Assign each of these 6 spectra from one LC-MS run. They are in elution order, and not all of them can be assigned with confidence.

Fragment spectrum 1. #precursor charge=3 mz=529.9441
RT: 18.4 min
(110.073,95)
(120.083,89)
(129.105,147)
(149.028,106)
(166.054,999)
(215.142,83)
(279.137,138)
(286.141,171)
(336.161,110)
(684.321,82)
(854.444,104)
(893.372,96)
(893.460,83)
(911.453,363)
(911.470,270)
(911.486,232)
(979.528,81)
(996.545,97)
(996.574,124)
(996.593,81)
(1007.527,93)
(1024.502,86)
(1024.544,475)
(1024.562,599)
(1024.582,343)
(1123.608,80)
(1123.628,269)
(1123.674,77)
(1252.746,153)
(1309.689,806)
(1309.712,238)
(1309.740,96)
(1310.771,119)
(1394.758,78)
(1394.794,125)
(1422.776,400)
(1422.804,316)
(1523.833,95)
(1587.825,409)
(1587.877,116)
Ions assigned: y1 +M[Oxidation] at 166.054, y2 +L at 279.137, y3 +G at 336.161, b7 at 854.444, b8 +G at 911.470, b9 +I at 1024.562, b10 +V at 1123.628, b12 +EG at 1309.689, b13 +L at 1422.776, b8-H2O at 893.460, b9-NH3 at 1007.527, precursor at 1587.825, internal VEG at 286.141, imm(H) at 110.073, imm(F) at 120.083
Interpretation: KVIHDNFGIVEGLM[Oxidation] (99%)

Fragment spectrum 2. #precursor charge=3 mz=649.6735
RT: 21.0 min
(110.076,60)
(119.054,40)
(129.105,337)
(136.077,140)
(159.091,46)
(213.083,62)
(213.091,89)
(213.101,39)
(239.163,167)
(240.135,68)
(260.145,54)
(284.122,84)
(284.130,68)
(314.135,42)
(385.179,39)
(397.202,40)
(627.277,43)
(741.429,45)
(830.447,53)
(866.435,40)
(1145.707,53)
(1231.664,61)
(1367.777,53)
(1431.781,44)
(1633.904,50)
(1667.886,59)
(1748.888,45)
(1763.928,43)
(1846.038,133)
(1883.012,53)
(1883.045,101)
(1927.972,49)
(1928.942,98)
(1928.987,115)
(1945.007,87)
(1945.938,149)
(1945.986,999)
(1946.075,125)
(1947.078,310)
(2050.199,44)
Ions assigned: y13 at 1431.781, y15 +AM at 1633.904, y16 +D at 1748.888, b3 +TPD at 314.135, b4 +A at 385.179, y16-NH3++ at 866.435, b6-NH3 at 627.277
Interpretation: TPDAMKAAM[Oxidation]ALEKKLNQA (50%); or TPDAM[Oxidation]KAAMALEKKLNQA (10%)
The fragments leave the site open.

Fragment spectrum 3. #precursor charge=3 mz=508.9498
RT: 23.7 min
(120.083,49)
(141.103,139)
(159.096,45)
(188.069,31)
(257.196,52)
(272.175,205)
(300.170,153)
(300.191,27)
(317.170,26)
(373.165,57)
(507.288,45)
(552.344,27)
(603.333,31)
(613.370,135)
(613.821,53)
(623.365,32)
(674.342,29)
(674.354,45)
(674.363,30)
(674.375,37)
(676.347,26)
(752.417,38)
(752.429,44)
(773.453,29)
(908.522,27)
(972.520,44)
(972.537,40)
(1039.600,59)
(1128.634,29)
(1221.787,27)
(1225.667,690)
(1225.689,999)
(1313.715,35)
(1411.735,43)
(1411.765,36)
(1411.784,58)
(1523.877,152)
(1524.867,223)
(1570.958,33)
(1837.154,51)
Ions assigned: y4 at 603.333, y5 +A at 674.363, y9 at 972.520, y10 +R at 1128.634, y11 +P at 1225.689, y12 +W at 1411.765, b2 +LW at 300.170, b7 at 752.417, a2 at 272.175
Interpretation: LWPRAGAVAERLW (95%)

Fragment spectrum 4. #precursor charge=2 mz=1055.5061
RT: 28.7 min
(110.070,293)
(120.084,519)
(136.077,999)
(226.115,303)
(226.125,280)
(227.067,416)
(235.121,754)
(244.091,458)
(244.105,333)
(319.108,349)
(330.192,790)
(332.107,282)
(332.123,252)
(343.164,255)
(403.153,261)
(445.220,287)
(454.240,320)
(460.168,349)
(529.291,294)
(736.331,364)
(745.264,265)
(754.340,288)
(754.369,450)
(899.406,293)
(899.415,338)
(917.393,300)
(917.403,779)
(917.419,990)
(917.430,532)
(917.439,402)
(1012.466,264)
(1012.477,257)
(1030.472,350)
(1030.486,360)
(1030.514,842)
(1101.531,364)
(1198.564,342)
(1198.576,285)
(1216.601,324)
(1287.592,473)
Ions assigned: b2 +HP at 235.121, b6 at 754.340, b7 +Y at 917.419, b8 +I at 1030.486, b9 +A at 1101.531, b11 +DA at 1287.592, b3-H2O at 330.192, b4-NH3 at 445.220, b6-H2O at 736.331, b7-H2O at 899.406, b8-H2O at 1012.477, b10-H2O at 1198.564, internal NE at 244.091, internal SED at 332.107, internal SEDQ at 460.168, imm(H) at 110.070, imm(Y) at 136.077
Interpretation: HPINEYYIADASEDQVFV (90%)

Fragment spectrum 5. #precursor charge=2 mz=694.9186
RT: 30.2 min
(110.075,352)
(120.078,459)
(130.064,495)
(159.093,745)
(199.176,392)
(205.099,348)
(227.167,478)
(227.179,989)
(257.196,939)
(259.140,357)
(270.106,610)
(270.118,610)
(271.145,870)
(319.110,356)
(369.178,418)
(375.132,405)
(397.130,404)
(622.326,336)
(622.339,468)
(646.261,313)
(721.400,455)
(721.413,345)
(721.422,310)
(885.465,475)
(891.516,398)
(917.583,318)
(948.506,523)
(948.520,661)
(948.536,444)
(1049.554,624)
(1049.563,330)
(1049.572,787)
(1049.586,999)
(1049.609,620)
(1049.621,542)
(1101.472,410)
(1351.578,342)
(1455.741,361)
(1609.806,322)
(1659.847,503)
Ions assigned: y6 at 622.326, y7 +V at 721.400, y9 +GI at 891.516, y10 +G at 948.520, y11 +T at 1049.572, b2 +IL at 227.179, b12-H2O at 1049.621, imm(F) at 120.078
Interpretation: ILITGGIVATAGRF (90%)

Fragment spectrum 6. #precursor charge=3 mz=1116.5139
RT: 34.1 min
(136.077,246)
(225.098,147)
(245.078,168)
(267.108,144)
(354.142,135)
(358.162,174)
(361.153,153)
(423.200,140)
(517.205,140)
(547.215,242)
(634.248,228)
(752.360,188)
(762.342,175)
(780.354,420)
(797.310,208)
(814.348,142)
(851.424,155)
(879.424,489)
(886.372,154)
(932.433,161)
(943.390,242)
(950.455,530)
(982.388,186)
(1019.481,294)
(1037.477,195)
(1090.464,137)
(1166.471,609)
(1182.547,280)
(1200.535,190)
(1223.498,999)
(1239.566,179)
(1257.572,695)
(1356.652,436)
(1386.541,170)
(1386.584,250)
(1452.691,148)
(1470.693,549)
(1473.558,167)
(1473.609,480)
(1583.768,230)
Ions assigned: y13++ at 932.433, b2 +ED at 245.078, imm(Y) at 136.077
Interpretation: EDGKWRDYDRYYERNELYREKYDW (60%)

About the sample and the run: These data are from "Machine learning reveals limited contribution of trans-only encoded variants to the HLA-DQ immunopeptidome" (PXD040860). The sample was prepared from Homo sapiens. Sample details: run type: fraction series; strain: IHW09090; material: HLA-homozygous B lymphoblastoid cells; medium: RPMI with 15% fetal bovine serum and sodium pyruvate; extract: HLA-DQ-bound peptides (SPVL3 antibody affinity eluate); fraction: RP-HPLC fraction 24. Protease: none. Recorded on TripleTOF 5600.